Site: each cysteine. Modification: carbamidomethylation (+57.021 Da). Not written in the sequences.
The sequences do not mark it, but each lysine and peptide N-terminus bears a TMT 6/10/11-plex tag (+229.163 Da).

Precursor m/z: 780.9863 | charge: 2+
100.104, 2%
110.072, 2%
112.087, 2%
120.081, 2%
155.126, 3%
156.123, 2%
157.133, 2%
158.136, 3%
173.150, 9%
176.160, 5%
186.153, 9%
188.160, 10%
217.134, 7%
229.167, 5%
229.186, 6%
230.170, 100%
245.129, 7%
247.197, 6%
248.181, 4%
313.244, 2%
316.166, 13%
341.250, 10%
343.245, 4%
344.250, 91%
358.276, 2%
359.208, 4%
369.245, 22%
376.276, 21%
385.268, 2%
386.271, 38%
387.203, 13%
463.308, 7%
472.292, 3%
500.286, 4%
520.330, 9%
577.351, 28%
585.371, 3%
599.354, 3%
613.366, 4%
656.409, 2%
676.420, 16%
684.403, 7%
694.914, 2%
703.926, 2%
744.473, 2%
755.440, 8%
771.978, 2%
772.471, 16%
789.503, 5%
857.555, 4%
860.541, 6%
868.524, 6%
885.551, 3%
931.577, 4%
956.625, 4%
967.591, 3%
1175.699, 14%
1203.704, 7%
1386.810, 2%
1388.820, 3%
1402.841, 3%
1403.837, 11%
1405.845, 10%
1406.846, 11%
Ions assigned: 376.276 = y1+; 463.308 = y2+; 520.330 = y3+; 577.351 = y4+; 676.420 = y5+; 789.503 = y6+; 860.541 = y7+; 931.577 = y8+; 1175.699 = y10+; 386.271 = b1+; 772.471 = b5+; 885.551 = b6+; 613.366 = b3-NH3+; 684.403 = b4-NH3+; 755.440 = b5-NH3+; 868.524 = b6-NH3+; 967.591 = b7-NH3+; 358.276 = a1+; 744.473 = a5+; 857.555 = a6+; 771.978 = parent-H2O++; 316.166 = int PFA; 387.203 = int PFAA; 500.286 = int PFAAI; 599.354 = int PFAAIV; 112.087 = imm(R-NH3); 120.081 = imm(F); 230.170 = tag ion
Suggested sequence: RPFAAIVGGSK (99%)
PTMs: only the fixed ones
Share of listed intensity explained: 55%
Backbone bonds with an ion: 9 of 10
Protein match: Phosphoglycerate kinase (PGK_1, R1FZ52)
Residues: 227-237
Neutral mass: 1559.958 Da

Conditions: organism=Emiliania huxleyi. Digestion enzyme: trypsin. Precursors were fragmented using HCD; instrument: Q Exactive HF.